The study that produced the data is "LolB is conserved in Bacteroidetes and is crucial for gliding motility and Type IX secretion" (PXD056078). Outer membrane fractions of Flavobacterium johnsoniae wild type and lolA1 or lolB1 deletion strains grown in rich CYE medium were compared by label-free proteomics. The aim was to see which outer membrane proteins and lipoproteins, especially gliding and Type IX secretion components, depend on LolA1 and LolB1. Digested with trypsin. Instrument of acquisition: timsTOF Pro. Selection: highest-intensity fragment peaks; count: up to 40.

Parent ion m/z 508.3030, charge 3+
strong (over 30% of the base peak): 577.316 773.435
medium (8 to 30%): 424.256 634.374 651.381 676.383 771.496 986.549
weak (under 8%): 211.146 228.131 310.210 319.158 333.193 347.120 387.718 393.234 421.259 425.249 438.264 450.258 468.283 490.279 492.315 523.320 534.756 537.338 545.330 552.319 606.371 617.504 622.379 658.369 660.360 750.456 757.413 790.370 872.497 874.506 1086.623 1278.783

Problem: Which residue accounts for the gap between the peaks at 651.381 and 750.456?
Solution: The distance between the peaks is 99.075, which fits the residue mass of valine (V), 99.068.

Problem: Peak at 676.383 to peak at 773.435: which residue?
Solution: A gap of 97.052 fits proline (P), residue mass 97.053.

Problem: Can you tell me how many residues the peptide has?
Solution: Its length is 14 residues.

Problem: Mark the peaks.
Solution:
m/z 228.13: b2
m/z 310.21: int(PLV)
m/z 424.26: int(PLVN)
m/z 438.26: b4
m/z 468.28: int(PVSLA)
m/z 490.28: y4
m/z 523.32: int(PLVNV)
m/z 537.34: b5
m/z 577.32: y5
m/z 651.38: b6
m/z 658.37: y6-H2O
m/z 676.38: y6
m/z 750.46: b7
m/z 773.44: y7
m/z 872.50: y8
m/z 986.55: y9

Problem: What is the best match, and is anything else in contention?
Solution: VQPLVNVPVSLAMR - highly likely, 90%

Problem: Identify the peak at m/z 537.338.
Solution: At m/z 537.338 the ion is b5, which denotes the first 5 residues (VQPLV), charge 1+.

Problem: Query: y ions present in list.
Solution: y4, y5, y6, y7, y8 and y9.

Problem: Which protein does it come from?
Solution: Ferrochelatase (hemH, A0A1J7BUK0), residues 83 to 96.

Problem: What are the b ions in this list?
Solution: b2, b4, b5, b6 and b7.